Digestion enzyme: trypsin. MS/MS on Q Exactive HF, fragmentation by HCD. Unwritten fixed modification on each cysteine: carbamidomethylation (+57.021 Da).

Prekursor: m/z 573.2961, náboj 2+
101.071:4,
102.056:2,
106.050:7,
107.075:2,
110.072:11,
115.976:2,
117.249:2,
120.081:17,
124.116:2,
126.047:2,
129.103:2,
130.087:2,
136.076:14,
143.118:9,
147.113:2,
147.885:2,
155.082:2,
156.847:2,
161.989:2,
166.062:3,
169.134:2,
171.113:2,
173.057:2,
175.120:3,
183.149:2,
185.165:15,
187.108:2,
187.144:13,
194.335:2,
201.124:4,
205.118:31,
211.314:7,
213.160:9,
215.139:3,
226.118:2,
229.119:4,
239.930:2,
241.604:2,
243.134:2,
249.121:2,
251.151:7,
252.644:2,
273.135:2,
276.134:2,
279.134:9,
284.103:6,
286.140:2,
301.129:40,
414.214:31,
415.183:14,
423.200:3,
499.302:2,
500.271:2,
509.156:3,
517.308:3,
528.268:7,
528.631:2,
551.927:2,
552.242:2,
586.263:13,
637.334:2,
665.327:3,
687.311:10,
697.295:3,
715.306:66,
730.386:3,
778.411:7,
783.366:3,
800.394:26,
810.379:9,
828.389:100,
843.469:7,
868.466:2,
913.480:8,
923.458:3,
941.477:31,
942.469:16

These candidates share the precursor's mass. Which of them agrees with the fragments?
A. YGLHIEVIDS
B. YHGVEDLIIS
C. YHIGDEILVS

C.

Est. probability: 99%
What each peak is: 828.389: b7 | 715.306: b6 | 301.129: b2 | 941.477: b8 | 414.214: b3 | 205.118: y2 | 800.394: a7 | 185.165: internal LV-CO | 136.076: imm(Y) | 415.183: internal IGDE | 586.263: b5 | 110.072: imm(H) | 687.311: a6 | 213.160: internal LV | 143.118: internal IG-CO | 810.379: b7-H2O | 913.480: a8 | 251.151: internal HI | 106.050: y1 | 423.200: internal HIGD | 697.295: b6-H2O | 215.139: internal EI-CO | 923.458: b8-H2O | 187.108: y2-H2O | 243.134: internal EI | 102.056: imm(E) | 171.113: internal IG | 173.057: internal GD | 286.140: internal IGD | 273.135: a2